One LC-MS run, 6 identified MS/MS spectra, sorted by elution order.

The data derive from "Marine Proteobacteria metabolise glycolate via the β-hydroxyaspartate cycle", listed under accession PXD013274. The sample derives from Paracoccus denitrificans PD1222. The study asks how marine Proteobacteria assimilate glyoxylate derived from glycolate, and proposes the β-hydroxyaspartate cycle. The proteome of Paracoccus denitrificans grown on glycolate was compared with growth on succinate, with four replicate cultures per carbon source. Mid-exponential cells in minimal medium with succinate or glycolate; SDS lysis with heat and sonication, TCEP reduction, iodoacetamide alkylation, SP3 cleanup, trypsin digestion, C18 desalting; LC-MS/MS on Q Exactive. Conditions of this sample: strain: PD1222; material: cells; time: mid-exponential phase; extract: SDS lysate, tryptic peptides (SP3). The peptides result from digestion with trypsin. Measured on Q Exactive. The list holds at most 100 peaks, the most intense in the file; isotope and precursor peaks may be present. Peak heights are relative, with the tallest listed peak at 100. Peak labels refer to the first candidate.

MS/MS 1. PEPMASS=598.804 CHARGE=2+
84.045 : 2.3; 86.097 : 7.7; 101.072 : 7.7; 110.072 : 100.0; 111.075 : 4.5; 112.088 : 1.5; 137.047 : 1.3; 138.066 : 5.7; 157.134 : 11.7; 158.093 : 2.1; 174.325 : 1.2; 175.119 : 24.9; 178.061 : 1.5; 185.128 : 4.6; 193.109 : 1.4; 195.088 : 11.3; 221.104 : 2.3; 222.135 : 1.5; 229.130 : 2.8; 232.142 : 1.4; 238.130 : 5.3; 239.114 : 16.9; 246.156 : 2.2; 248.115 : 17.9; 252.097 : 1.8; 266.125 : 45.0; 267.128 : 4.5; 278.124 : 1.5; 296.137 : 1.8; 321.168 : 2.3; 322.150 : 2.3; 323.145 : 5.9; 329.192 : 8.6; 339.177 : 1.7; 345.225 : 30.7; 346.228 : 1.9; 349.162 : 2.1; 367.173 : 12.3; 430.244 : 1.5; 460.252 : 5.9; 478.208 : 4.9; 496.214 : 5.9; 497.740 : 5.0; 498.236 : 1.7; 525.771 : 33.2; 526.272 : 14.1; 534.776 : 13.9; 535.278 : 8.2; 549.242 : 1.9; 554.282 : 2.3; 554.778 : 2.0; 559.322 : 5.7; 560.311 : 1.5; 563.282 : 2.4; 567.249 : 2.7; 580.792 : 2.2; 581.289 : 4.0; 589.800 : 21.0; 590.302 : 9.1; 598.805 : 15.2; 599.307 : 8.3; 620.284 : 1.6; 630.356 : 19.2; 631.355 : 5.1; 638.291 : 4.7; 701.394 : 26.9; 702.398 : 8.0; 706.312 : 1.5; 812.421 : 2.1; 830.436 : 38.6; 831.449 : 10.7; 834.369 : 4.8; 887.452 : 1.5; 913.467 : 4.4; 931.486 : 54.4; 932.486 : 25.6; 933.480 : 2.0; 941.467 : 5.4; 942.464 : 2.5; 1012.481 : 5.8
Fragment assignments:
mz,ion
175.119,y1
246.156,y2
345.225,y3
460.252,y4
559.322,y5
630.356,y6
701.394,y7
830.436,y8
931.486,y9
534.776,y10++
563.282,y11++
266.125,b3
367.173,b4
496.214,b5
567.249,b6
638.291,b7
158.093,y1-NH3
229.130,y2-NH3
812.421,y8-H2O
913.467,y9-H2O
525.771,y10-H2O++
554.282,y11-H2O++
248.115,b3-H2O
349.162,b4-H2O
478.208,b5-H2O
549.242,b6-H2O
620.284,b7-H2O
834.369,b9-H2O
101.072,a2
238.130,a3
339.177,a4
589.800,parent-H2O++
598.805,parent++
195.088,int. GH
221.104,int. HT-H2O
239.114,int. HT
278.124,int. GHT-H2O
296.137,int. GHT
84.045,imm. E-H2O
110.072,imm. H
112.088,imm. R-NH3
111.075,imm. H iso1
267.128,b3 iso1
346.228,y3 iso1
526.272,y10-H2O++ iso1
535.278,y10++ iso1
590.302,parent-H2O++ iso1
599.307,parent++ iso1
631.355,y6 iso1
702.398,y7 iso1
932.486,y9 iso1
Candidate: AGHTEAAVDVAR
Confidence in the match: very high, 99%
Runners-up: none found

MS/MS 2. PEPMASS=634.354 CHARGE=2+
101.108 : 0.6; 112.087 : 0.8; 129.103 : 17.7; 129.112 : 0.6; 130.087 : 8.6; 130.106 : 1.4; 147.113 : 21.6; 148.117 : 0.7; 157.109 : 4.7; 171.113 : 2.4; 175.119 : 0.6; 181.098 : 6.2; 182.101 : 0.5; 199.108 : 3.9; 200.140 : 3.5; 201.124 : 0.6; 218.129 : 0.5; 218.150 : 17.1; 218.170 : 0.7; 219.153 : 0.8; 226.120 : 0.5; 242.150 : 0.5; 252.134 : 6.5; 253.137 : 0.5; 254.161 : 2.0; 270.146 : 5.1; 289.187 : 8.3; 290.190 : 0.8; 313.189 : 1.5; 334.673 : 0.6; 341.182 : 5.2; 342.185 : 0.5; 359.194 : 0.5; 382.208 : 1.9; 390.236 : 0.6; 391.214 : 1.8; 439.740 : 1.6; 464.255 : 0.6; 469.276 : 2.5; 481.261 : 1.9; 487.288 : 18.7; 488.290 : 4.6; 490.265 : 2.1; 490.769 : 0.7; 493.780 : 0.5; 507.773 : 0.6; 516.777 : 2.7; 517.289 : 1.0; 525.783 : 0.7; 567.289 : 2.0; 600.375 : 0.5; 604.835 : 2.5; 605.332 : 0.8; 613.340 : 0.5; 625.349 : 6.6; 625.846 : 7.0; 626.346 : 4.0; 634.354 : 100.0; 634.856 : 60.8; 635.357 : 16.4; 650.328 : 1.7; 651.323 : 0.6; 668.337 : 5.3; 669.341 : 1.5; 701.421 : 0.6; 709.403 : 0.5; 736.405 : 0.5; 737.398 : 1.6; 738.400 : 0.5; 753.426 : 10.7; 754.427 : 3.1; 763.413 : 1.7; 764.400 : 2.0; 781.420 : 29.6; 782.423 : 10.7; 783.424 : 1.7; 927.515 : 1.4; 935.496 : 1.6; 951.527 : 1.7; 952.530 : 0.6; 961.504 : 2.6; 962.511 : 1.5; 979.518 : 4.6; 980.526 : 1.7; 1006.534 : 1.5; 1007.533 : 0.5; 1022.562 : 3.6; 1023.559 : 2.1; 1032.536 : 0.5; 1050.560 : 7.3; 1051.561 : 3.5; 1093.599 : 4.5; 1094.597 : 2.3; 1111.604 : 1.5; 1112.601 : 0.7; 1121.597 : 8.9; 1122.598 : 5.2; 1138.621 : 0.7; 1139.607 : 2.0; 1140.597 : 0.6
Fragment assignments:
mz,ion
147.113,y1
218.150,y2
289.187,y3
390.236,y4
487.288,y5
600.375,y6
701.421,y7
927.515,y9
507.773,y10++
1111.604,y11
254.161,b2
567.289,b5
668.337,b6
334.673,b6++
781.420,b7
391.214,b7++
439.740,b8++
979.518,b9
490.265,b9++
1050.560,b10
525.783,b10++
1121.597,b11
129.103,y1-H2O
130.087,y1-NH3
200.140,y2-H2O
201.124,y2-NH3
469.276,y5-H2O
1093.599,y11-H2O
650.328,b6-H2O
763.413,b7-H2O
764.400,b7-NH3
382.208,b7-H2O++
961.504,b9-H2O
481.261,b9-H2O++
516.777,b10-H2O++
129.112,a1
753.426,a7
951.527,a9
1022.562,a10
625.349,parent-H2O++
625.846,parent-NH3++
634.354,parent++
171.113,int. PT-CO
181.098,int. PT-H2O
199.108,int. PT
252.134,int. PTA-H2O
270.146,int. PTA
341.182,int. PTAA
101.108,imm. K
112.087,imm. R-NH3
130.106,y1-H2O iso1
148.117,y1 iso1
182.101,int. PT-H2O iso1
219.153,y2 iso1
253.137,int. PTA-H2O iso1
290.190,y3 iso1
342.185,int. PTAA iso1
488.290,y5 iso1
490.769,b9++ iso1
626.346,parent-NH3++ iso1
634.856,parent++ iso1
635.357,parent++ iso2
669.341,b6 iso1
754.427,a7 iso1
782.423,b7 iso1
783.424,b7 iso2
952.530,a9 iso1
962.511,b9-H2O iso1
980.526,b9 iso1
1023.559,a10 iso1
1051.561,b10 iso1
1094.597,y11-H2O iso1
1112.601,y11 iso1
1122.598,b11 iso1
Candidate: RPSPETIPTAAK
Confidence in the match: very high, 99%
Runners-up: none found

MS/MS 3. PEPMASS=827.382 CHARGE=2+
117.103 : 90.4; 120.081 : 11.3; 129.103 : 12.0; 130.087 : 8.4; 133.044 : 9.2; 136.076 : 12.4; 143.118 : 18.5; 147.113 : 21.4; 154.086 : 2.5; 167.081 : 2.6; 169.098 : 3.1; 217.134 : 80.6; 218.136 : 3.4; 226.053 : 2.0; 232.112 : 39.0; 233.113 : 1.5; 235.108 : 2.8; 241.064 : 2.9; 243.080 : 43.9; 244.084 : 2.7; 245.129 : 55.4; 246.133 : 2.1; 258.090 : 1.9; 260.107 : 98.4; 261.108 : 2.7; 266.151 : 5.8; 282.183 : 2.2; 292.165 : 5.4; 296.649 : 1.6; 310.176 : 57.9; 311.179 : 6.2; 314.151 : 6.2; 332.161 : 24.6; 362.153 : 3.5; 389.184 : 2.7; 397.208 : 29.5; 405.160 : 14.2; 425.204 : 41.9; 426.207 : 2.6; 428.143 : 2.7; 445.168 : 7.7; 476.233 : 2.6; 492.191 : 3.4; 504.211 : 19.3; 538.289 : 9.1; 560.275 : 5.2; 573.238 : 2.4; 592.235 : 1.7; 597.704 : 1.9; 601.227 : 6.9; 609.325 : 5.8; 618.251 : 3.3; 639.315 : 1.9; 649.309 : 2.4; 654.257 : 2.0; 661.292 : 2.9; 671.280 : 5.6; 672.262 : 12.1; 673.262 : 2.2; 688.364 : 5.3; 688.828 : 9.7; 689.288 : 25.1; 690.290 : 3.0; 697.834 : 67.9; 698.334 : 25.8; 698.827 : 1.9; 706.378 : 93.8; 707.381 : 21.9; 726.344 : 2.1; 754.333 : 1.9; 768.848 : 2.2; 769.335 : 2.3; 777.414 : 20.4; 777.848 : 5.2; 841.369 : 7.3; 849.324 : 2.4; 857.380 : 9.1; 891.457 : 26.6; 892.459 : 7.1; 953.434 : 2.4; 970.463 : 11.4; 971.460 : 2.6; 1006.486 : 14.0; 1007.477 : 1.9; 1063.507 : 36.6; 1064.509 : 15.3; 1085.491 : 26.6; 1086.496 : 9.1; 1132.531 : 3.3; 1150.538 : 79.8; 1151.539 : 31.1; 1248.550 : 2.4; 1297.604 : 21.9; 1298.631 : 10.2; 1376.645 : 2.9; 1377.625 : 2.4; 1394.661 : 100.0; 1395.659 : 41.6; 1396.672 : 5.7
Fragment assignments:
mz,ion
147.113,y1
310.176,y2
425.204,y3
538.289,y4
609.325,y5
706.378,y6
777.414,y7
891.457,y8
1006.486,y9
1063.507,y10
1150.538,y11
1297.604,y12
649.309,y12++
1394.661,y13
697.834,y13++
777.848,y14++
260.107,b2
129.103,y1-H2O
130.087,y1-NH3
292.165,y2-H2O
688.364,y6-H2O
1132.531,y11-H2O
1376.645,y13-H2O
1377.625,y13-NH3
688.828,y13-H2O++
768.848,y14-H2O++
769.335,y14-NH3++
232.112,a2
169.098,int. AP
217.134,int. PF-CO
235.108,int. FS
245.129,int. PF
258.090,int. C(+57.02)P
282.183,int. PAI
314.151,int. PFS-H2O
332.161,int. PFS
389.184,int. PFSG
397.208,int. PAID
405.160,int. C(+57.02)PF
492.191,int. C(+57.02)PFS
504.211,int. PFSGD
560.275,int. PAIDY
618.251,int. PFSGDN
120.081,imm. F
133.044,imm. C(cam)
136.076,imm. Y
218.136,int. PF-CO iso1
233.113,a2 iso1
246.133,int. PF iso1
261.108,b2 iso1
311.179,y2 iso1
426.207,y3 iso1
698.334,y13++ iso1
707.381,y6 iso1
892.459,y8 iso1
1064.509,y10 iso1
1151.539,y11 iso1
1395.659,y13 iso1
1396.672,y13 iso2
Candidate: VC(+57.02)PFSGDNAPAIDYK
Confidence in the match: very high, 99%
Runners-up: none found

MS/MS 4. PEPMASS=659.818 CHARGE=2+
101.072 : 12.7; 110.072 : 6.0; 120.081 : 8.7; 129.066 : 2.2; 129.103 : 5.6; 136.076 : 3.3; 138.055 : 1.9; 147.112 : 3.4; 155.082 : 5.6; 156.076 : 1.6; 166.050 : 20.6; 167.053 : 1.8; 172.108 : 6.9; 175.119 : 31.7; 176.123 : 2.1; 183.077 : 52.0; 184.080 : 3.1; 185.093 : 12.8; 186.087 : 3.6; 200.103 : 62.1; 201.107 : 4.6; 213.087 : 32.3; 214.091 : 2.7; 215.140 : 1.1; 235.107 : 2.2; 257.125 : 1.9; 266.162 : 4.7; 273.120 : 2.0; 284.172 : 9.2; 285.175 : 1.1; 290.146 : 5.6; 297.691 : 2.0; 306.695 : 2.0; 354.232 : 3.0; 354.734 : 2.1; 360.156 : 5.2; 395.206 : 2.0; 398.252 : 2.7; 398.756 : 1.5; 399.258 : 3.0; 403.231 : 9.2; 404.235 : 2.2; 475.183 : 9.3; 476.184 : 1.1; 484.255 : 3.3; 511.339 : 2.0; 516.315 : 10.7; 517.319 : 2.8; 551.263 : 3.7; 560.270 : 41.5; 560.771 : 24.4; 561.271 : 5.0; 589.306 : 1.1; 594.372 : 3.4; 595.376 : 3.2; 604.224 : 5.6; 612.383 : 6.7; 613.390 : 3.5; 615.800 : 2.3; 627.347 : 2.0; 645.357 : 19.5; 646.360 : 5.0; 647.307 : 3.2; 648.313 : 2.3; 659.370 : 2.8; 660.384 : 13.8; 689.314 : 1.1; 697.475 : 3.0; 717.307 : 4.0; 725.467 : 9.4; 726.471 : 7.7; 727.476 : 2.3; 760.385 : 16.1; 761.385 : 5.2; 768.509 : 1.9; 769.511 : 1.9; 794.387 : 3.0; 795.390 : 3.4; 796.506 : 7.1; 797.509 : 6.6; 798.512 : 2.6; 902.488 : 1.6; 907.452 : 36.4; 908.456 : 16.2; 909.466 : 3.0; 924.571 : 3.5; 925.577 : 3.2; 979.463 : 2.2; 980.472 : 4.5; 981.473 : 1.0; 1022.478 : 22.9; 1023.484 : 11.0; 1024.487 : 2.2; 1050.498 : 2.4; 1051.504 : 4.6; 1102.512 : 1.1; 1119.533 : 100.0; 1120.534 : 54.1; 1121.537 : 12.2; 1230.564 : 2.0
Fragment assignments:
mz,ion
175.119,y1
290.146,y2
403.231,y3
516.315,y4
645.357,y5
760.385,y6
907.452,y7
1022.478,y8
1119.533,y9
560.270,y9++
200.103,b2
273.120,y2-NH3
627.347,y5-H2O
1102.512,y9-NH3
551.263,y9-H2O++
1230.564,y10-NH3
183.077,b2-NH3
172.108,a2
185.093,int. PD-CO
213.087,int. PD
360.156,int. PDF
475.183,int. PDFD
604.224,int. PDFDE
717.307,int. PDFDEI
101.072,imm. Q
120.081,imm. F
176.123,y1 iso1
184.080,b2-NH3 iso1
201.107,b2 iso1
214.091,int. PD iso1
404.235,y3 iso1
476.184,int. PDFD iso1
517.319,y4 iso1
560.771,y9++ iso1
561.271,y9++ iso2
646.360,y5 iso1
761.385,y6 iso1
908.456,y7 iso1
909.466,y7 iso2
1023.484,y8 iso1
1024.487,y8 iso2
1120.534,y9 iso1
1121.537,y9 iso2
Candidate: AQPDFDEIIDR
Confidence in the match: very high, 99%
Runners-up: none found
Likely also present: RIQLTLAQAGQFYAEHK [z=3] - y1 147.112, y2 284.172, b3 398.252, y4 484.255, b4 511.339, b5 612.383, b6 725.467, y6 794.387, b7 796.506, y8 979.463, y9 1050.498

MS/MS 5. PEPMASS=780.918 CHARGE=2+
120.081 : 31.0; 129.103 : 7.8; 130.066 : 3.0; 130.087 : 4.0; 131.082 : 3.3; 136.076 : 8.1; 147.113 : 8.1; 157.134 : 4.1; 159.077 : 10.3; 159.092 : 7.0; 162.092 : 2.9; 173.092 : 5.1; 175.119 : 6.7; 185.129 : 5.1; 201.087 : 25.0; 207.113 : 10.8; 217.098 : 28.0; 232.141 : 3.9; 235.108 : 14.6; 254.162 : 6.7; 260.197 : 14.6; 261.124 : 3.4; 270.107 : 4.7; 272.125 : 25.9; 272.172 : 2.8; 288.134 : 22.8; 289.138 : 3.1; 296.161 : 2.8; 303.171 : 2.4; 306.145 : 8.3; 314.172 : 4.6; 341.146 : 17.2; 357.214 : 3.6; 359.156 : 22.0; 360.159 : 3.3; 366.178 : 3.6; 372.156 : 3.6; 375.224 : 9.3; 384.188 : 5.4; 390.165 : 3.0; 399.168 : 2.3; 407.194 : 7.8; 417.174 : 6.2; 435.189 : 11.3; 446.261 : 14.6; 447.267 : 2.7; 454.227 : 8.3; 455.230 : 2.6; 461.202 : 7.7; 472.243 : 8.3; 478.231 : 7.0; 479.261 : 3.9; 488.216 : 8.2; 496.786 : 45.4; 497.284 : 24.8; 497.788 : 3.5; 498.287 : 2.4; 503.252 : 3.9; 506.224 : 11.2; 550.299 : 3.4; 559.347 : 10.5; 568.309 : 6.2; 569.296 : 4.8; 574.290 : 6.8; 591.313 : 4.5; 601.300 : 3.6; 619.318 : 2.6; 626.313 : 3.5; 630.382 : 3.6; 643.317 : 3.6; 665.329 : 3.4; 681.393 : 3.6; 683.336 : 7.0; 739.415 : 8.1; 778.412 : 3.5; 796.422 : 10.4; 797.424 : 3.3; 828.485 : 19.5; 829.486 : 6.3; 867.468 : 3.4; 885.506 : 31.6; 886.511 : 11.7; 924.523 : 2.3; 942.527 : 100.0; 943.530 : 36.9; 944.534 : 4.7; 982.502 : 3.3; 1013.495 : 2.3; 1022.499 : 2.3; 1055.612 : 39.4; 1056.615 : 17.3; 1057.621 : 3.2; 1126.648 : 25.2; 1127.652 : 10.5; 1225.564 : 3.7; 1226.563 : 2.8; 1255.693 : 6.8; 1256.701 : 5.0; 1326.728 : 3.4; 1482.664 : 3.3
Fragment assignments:
mz,ion
147.113,y1
260.197,y2
375.224,y3
446.261,y4
559.347,y5
630.382,y6
828.485,y8
885.506,y9
942.527,y10
1055.612,y11
1126.648,y12
1255.693,y13
1326.728,y14
235.108,b2
306.145,b3
435.189,b4
506.224,b5
129.103,y1-H2O
130.087,y1-NH3
357.214,y3-H2O
924.523,y10-H2O
217.098,b2-H2O
288.134,b3-H2O
417.174,b4-H2O
488.216,b5-H2O
601.300,b6-H2O
207.113,a2
407.194,a4
478.231,a5
131.082,int. SA-CO
157.134,int. AL-CO
159.077,int. SA
173.092,int. TA
185.129,int. AL
201.087,int. AE
272.125,int. AEA
296.161,int. EAL-H2O
314.172,int. EAL
359.156,int. SAEA
569.296,int. PTALAD
120.081,imm. F
289.138,b3-H2O iso1
360.159,int. SAEA iso1
447.267,y4 iso1
829.486,y8 iso1
886.511,y9 iso1
943.530,y10 iso1
944.534,y10 iso2
1056.615,y11 iso1
1057.621,y11 iso2
1127.652,y12 iso1
1256.701,y13 iso1
Candidate: FSAEALGGPTALADLK
Confidence in the match: very high, 99%
Runners-up: none found

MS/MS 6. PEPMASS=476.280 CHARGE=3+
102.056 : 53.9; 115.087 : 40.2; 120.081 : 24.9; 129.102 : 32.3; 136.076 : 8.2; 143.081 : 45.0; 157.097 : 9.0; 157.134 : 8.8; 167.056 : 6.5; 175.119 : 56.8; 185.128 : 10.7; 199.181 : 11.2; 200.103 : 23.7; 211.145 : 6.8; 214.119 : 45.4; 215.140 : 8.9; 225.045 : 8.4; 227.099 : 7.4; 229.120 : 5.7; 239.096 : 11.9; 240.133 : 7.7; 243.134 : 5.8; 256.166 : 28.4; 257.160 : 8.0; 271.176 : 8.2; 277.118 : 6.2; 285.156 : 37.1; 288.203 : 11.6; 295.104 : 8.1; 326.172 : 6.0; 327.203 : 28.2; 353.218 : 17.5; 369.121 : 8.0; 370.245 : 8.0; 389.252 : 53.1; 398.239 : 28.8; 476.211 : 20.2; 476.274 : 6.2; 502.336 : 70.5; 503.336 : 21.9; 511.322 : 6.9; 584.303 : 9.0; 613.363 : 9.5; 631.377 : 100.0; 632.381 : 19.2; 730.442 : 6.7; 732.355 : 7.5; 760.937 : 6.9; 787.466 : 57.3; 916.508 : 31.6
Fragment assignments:
mz,ion
175.119,y1
288.203,y2
389.252,y3
502.336,y4
631.377,y5
730.442,y6
787.466,y7
916.508,y8
143.081,b2
214.119,b3
285.156,b4
398.239,b5
511.322,b6
271.176,y2-NH3
613.363,y5-H2O
115.087,a2
257.160,a4
370.245,a5
129.102,int. GV-CO
157.097,int. GV
157.134,int. AL-CO
185.128,int. AL
215.140,int. LT
229.120,int. VE
243.134,int. IE
256.166,int. AAL
327.203,int. AAAL
102.056,imm. E
503.336,y4 iso1
632.381,y5 iso1
Candidate: AAAALIEGVELTLR
Confidence in the match: very high, 99%
Runners-up: none found